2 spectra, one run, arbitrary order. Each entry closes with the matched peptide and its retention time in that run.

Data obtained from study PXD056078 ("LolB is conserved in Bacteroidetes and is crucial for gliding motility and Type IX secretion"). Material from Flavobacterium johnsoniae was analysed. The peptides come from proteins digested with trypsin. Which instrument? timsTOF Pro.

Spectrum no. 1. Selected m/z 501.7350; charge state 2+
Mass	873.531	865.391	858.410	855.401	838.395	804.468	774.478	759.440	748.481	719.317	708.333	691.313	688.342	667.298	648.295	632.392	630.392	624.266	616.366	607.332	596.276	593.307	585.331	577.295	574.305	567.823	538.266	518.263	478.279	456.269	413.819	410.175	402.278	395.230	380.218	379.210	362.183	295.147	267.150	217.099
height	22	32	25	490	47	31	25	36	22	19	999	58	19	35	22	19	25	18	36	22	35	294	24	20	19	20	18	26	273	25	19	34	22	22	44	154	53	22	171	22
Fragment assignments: a2 at 267.150; b2 at 295.147; y3-NH3 at 362.183; y3 at 379.210; b3 at 410.175; y4 at 478.279; y5 at 593.307; a5 at 596.276; b5 at 624.266; y6-NH3 at 691.313; y6 at 708.333; y7 at 855.401
Ranked matches:
- FFDDVFGR (confident)
RT: 41.6 min

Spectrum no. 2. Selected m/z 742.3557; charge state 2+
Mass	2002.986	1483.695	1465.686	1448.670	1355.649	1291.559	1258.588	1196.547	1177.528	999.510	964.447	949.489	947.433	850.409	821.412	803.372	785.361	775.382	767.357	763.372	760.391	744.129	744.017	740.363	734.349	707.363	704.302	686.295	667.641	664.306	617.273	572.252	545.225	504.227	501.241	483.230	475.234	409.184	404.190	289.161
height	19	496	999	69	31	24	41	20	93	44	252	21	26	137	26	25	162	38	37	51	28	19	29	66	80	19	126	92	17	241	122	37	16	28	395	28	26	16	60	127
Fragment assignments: y2 at 289.161; y3 at 404.190; y4-H2O at 483.230; y4 at 501.241; b5-NH3 at 617.273; y5 at 664.306; b6-NH3 at 704.302; y6 at 763.372; b7-NH3 at 803.372; y7 at 850.409; y8-NH3 at 947.433; y8 at 964.447; b10-H2O at 1177.528; y10 at 1258.588; b11-H2O at 1291.559; y11 at 1355.649; precursor at 1483.695
Ranked matches:
- QPFFNSVYPN[+0.9840]NR (confident)
RT: 36.2 min